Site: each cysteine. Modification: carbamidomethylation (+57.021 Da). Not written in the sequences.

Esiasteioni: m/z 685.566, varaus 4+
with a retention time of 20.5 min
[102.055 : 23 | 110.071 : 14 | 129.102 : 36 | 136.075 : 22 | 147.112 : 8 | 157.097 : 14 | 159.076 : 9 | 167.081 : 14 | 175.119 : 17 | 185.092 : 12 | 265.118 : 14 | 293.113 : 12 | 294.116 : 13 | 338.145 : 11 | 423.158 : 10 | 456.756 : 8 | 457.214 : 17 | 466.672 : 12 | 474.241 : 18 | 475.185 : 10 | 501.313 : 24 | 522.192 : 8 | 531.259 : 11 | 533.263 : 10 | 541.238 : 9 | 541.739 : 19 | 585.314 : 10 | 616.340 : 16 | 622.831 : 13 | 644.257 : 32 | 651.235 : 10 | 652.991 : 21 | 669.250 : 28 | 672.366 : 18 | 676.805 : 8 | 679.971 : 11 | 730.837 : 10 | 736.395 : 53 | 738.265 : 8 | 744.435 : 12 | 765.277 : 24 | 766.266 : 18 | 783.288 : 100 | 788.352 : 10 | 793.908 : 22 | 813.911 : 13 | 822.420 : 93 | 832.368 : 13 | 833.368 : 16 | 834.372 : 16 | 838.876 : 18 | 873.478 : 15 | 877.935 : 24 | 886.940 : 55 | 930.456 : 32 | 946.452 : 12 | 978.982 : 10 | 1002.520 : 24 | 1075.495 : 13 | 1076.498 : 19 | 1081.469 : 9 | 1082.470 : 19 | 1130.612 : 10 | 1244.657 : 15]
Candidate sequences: {"EAHSDENPSEGDGAVNKEEKDVNLR": "almost certain"}
Monoisotopic mass: 2738.2380 Da
Share of listed intensity explained: 63%
Cleavages seen: 17 of 24
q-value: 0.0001
Protein: Rho guanine nucleotide exchange factor 12 (ARHGEF12, Q9NZN5)
Position in protein: 1386-1410
Taxon: Homo sapiens
Neutral mass: 2738.235 Da
Order not fixed by the main ion series: E1-H3, S4-E6, G13-A14, V22-L24
Ions assigned:
- y1, 175.119
- y4, 501.313
- y5, 616.340
- y6, 744.435
- y7, 873.478
- y8, 1002.520
- y9, 1130.612
- y10, 1244.657
- y10 2+, 622.831
- y11 2+, 672.366
- y13 2+, 736.395
- y14 2+, 793.908
- y15 2+, 822.420
- y16 2+, 886.940
- y17 2+, 930.456
- y18 2+, 978.982
- y18 3+, 652.991
- b3, 338.145
- b6, 669.250
- b7, 783.288
- y15-NH3 2+, 813.911
- y16-H2O 2+, 877.935
- b5-H2O, 522.192
- b6-H2O, 651.235
- b7-H2O, 765.277
- b7-NH3, 766.266
- b9-H2O 2+, 475.185
- a1, 102.055
- internal-PS-CO, 157.097
- internal-PS-H2O, 167.081
- internal-PS, 185.092
- imm(H), 110.071

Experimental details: Origin (species): Homo sapiens. Recorded for this sample: material: right atrium biopsy; clinical group: mitral valve regurgitation; fraction: 4. The protease here was trypsin. Fragmentation by HCD; spectra measured on Q Exactive.